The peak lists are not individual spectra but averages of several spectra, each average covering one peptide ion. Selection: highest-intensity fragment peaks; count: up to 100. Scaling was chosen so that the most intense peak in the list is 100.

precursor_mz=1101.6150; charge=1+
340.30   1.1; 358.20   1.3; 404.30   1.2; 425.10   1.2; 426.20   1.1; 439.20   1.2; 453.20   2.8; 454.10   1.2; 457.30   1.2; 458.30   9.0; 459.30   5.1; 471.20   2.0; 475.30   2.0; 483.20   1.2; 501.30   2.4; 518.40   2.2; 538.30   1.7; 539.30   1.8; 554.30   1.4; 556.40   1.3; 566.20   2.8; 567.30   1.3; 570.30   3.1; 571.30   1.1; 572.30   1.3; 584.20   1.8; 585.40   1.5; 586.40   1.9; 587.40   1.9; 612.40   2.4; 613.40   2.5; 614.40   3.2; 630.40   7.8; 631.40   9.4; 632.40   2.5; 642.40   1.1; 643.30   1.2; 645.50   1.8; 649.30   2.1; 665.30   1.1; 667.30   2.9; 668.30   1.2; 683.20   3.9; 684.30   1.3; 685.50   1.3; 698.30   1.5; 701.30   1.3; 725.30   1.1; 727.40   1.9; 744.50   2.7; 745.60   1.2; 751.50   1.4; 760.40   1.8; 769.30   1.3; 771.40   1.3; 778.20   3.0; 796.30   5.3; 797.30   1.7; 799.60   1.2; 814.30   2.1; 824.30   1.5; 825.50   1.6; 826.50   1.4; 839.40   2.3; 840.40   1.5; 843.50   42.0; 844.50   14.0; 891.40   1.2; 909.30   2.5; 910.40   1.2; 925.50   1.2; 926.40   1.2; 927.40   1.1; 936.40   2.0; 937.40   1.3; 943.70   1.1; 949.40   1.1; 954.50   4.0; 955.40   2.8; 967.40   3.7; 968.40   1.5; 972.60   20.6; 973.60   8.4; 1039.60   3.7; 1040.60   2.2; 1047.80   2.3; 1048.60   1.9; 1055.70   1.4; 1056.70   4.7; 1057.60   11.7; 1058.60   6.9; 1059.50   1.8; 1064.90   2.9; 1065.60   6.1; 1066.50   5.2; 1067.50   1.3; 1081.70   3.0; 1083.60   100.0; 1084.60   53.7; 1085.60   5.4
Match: EEVLLTEIR
Estimated confidence: very strong
Other possibilities: none close
Mods: none | Intensity explained: 42% | From protein: Large-conductance mechanosensitive channel (mscL, P0A742) | Position in protein: 118-126 | Organism: Escherichia coli
Annotation:
631.40  y5
632.40  y5+i
843.50  y7
844.50  y7+i
972.60  y8
973.60  y8+i
1083.60  p-H2O

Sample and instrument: The origin of the sample is Escherichia coli. Precursors were fragmented using CID. Fragment tolerance: 0.5 m/z.